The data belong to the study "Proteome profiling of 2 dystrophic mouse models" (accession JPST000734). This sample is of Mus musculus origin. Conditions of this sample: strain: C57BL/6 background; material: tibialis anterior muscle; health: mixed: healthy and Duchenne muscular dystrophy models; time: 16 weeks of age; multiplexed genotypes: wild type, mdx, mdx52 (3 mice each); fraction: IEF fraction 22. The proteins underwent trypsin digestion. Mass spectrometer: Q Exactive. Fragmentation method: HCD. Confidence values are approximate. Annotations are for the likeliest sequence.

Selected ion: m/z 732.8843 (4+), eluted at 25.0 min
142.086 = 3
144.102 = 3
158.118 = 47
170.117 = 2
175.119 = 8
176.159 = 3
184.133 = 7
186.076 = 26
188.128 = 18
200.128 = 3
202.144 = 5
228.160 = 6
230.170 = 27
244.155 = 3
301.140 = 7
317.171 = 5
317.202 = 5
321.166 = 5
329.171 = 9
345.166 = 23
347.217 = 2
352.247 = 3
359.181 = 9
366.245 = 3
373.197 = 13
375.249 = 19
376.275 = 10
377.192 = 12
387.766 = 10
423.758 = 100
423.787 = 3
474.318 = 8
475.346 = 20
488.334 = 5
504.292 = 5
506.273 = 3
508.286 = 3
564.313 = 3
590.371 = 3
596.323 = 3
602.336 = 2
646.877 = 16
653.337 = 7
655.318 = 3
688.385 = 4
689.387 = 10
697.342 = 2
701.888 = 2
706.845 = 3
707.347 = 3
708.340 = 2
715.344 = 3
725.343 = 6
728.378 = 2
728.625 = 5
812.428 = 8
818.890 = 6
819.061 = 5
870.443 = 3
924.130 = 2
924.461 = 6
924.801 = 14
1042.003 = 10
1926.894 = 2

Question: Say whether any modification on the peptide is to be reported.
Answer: Yes. Modification list: a TMT 6/10/11-plex tag on the N-terminus, a TMT 6/10/11-plex tag on K3, deamidation on N4, a TMT 6/10/11-plex tag on K15 and a TMT 6/10/11-plex tag on K18.

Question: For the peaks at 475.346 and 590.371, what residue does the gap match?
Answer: The distance between the peaks is 115.025, which fits the residue mass of aspartate (D), 115.027.

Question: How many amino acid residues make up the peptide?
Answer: 18 residues.

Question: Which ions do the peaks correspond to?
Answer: y1 +K(+229.16) = 376.275, y2 +V = 475.346, y3 +D = 590.371, y4²⁺ +K(+229.16) = 474.318, y7²⁺ +SEE = 646.877, y10²⁺ +SED = 812.428, y14²⁺ = 1042.003, b1 +(+229.16)-S = 317.202, b3²⁺ +GK(+229.16) = 366.245, b4²⁺ +N(+0.98) = 423.758, b8²⁺ = 653.337, b11²⁺ +SED = 818.890, p-H2O⁴⁺ = 728.378, p-NH3⁴⁺ = 728.625, EK(+229.16)D internal = 602.336, K(+229.16)N(+0.98)SQ internal = 688.385, tag ion = 230.170

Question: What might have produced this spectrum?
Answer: (+229.16)-SGK(+229.16)N(+0.98)SQEDSEDSEEK(+229.16)DVK(+229.16), 98%